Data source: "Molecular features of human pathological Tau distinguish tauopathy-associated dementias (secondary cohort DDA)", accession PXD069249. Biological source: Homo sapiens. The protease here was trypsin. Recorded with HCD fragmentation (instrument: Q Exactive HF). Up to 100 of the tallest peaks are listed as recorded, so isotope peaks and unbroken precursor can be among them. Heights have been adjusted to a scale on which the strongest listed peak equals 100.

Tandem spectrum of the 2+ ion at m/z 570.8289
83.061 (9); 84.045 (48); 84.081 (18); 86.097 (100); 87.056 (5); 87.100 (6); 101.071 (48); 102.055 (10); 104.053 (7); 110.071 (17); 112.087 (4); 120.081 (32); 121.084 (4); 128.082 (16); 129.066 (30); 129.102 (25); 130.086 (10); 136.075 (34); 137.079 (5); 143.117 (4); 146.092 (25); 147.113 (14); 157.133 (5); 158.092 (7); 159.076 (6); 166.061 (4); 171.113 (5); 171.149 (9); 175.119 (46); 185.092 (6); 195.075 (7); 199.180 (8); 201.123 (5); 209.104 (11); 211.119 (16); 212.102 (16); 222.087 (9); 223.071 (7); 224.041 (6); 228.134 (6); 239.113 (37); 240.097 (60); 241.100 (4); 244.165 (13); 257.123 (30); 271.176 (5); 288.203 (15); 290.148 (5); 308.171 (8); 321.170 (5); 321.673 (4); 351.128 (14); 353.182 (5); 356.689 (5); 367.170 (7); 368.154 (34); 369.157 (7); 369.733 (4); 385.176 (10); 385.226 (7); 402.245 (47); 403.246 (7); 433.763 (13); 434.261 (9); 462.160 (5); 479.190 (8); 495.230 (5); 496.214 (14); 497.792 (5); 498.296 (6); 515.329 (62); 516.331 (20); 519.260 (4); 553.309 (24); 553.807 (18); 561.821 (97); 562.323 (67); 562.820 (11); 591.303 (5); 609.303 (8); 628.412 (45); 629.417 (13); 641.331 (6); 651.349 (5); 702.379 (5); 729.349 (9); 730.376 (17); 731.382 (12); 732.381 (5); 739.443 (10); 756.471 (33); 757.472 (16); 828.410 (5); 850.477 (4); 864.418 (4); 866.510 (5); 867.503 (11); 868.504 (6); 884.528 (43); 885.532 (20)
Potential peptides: {"QQQQLLNLR": "99%"}
Mods: none | Formula: C48H85N17O15 | Precursor mass error: +1.9 ppm | Share of listed intensity explained: 61% | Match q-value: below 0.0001 | Protein: 1-phosphatidylinositol 4,5-bisphosphate phosphodiesterase beta-1 (PLCB1, Q9NQ66) | Protein positions: 1012-1020 | Protein's organism: Homo sapiens | Residues whose order the peaks leave open: none
Fragment matches: immonium Q-NH3 (84.045) | immonium L/I (86.097) | immonium N (87.056) | immonium L/I 13C (87.100) | a1 (101.071) | immonium R-NH3 (112.087) | y1-NH3 (158.092) | y1 (175.119) | int(LN) (228.134) | b2-H2O (239.113) | b2-NH3 (240.097) | b2-NH3 13C (241.100) | b2 (257.123) | y2-NH3 (271.176) | y2 (288.203) | b3-H2O (367.170) | b3-NH3 (368.154) | b3-NH3 13C (369.157) | y3 (402.245) | y3 13C (403.246) | b4-H2O (495.230) | b4-NH3 (496.214) | y4 (515.329) | y4 13C (516.331) | prec-H2O^2 (561.821) | prec-H2O^2 13C (562.323) | prec-H2O^2 13C2 (562.820) | b5-NH3 (609.303) | y5 (628.412) | y5 13C (629.417) | y6-NH3 (739.443) | y6 (756.471) | y6 13C (757.472) | y7-NH3 (867.503) | y7-NH3 13C (868.504) | y7 (884.528) | y7 13C (885.532)